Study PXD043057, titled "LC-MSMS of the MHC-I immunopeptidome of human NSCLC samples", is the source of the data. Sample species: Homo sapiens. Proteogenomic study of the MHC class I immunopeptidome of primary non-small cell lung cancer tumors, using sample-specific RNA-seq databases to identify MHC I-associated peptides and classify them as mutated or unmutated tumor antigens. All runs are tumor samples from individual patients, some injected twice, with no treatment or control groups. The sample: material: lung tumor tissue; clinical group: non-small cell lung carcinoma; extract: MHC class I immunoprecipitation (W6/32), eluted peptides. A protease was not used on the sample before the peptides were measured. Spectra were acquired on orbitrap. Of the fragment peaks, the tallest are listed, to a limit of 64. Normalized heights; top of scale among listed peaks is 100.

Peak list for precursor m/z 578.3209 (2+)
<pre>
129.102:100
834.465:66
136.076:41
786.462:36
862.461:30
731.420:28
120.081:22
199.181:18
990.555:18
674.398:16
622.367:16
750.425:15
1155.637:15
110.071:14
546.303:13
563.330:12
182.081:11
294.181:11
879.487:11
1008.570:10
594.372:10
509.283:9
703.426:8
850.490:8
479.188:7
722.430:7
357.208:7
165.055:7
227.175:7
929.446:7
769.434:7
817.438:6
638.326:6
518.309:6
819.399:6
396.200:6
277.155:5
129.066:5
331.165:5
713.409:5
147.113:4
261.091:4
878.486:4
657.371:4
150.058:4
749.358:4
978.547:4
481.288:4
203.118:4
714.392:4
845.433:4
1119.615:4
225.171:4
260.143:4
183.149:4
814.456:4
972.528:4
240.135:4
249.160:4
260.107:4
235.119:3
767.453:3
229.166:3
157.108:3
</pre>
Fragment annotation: 294.181 [y2 +KF], 546.303 [b4], 674.398 [b5 +K], 731.420 [b6 +G], 862.461 [b7 +M], 990.555 [b8 +K], 277.155 [y2-NH3], 657.371 [b5-NH3], 713.409 [b6-H2O], 714.392 [b6-NH3], 357.208 [b6-H2O^2+], 845.433 [b7-NH3], 518.309 [a4], 703.426 [a6], 834.465 [a7], 1155.637 [precursor], 120.081 [immonium F]
Rank 1: RLFEKGMKF - near certain, 99%
PTMs: none; Backbone bonds with an ion: 5 of 8; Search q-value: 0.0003; Protein match: E3 UFM1-protein ligase 1 (UFL1, O94874); Protein's organism: Homo sapiens